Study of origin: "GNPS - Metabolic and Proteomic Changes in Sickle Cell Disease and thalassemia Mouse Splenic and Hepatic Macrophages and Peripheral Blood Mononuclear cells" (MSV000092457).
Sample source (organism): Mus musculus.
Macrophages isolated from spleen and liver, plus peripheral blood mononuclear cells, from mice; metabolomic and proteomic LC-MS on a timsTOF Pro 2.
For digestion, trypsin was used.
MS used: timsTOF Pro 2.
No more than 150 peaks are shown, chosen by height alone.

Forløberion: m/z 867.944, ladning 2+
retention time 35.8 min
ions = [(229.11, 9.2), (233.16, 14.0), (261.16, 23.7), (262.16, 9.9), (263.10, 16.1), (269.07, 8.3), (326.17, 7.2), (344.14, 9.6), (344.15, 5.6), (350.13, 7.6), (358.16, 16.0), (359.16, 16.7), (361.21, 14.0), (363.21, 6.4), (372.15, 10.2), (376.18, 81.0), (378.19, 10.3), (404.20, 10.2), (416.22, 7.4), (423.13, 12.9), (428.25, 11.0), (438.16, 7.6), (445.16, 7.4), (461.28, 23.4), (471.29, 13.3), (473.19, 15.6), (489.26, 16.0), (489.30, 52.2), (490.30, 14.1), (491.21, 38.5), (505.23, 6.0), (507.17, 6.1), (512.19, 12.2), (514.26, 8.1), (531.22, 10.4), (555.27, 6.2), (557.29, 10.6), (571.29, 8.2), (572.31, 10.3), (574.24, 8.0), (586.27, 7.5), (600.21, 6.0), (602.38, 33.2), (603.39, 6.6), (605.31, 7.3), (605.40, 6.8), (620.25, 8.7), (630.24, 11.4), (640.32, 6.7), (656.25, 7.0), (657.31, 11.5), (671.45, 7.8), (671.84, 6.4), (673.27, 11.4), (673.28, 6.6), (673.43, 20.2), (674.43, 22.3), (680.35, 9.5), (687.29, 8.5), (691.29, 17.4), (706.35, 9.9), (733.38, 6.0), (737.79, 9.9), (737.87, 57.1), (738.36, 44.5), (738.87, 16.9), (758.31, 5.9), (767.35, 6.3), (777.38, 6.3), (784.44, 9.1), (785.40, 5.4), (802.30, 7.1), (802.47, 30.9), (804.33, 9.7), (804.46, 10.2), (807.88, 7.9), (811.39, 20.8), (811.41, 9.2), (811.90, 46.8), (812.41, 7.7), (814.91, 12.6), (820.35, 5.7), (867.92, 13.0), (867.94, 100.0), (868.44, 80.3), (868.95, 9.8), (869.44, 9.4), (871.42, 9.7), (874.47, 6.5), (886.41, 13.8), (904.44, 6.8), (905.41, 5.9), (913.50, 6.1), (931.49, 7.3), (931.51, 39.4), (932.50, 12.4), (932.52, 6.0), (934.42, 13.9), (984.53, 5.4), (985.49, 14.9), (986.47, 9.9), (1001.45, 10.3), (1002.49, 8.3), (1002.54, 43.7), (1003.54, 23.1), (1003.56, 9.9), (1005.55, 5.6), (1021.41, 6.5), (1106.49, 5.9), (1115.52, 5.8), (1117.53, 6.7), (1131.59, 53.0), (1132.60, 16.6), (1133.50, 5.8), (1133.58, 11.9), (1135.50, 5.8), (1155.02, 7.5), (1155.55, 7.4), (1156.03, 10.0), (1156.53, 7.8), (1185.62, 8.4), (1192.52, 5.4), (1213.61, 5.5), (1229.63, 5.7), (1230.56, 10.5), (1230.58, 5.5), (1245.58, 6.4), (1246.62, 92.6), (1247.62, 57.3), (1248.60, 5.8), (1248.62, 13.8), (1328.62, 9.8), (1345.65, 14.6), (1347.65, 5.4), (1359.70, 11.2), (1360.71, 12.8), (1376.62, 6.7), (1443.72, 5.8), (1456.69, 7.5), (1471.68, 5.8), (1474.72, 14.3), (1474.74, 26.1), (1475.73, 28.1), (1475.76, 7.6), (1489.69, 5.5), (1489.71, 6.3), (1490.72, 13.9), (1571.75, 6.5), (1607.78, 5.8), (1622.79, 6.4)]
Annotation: 233.16 -> a2 | 261.16 -> b2 | 262.16 -> b2 isotope | 344.15 -> DID internal | 361.21 -> y3 | 376.18 -> b3 | 428.25 -> AIKD internal | 445.16 -> DEAE internal | 461.28 -> a4 | 471.29 -> y4-H2O | 489.26 -> b4 | 489.30 -> y4 | 490.30 -> y4 isotope | 491.21 -> FDID internal | 557.29 -> y10-H2O++ | 602.38 -> y5 | 603.39 -> y5 isotope | 671.84 -> y12-NH3++ | 673.43 -> y6 | 680.35 -> y12++ | 737.87 -> y13++ | 738.36 -> y13++ isotope | 738.87 -> y13++ 2nd isotope | 784.44 -> y7-H2O | 802.47 -> y7 | 811.41 -> y14++ | 867.94 -> parent++ | 868.44 -> parent++ isotope | 913.50 -> y8-H2O | 931.51 -> y8 | 932.50 -> y8 isotope | 984.53 -> y9-H2O | 1002.54 -> y9 | 1003.54 -> y9 isotope | 1131.59 -> y10 | 1132.60 -> y10 isotope | 1133.50 -> b10 | 1246.62 -> y11 | 1247.62 -> y11 isotope | 1248.62 -> y11 2nd isotope | 1359.70 -> y12 | 1360.71 -> y12 isotope | 1456.69 -> y13-H2O | 1471.68 -> b13-H2O | 1474.72 -> y13 | 1489.71 -> b13 | 1571.75 -> b14-NH3
Assignment: IFDIDEAEEAIKDVK
Conf.: 0.99
Mods: none
Chemical formula: C77H123N17O28
Bond coverage: 13 of 14
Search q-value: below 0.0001
Protein: Eukaryotic translation initiation factor 2 subunit 2 (Eif2s2, Q99L45)
Measured neutral mass: 1733.873 Da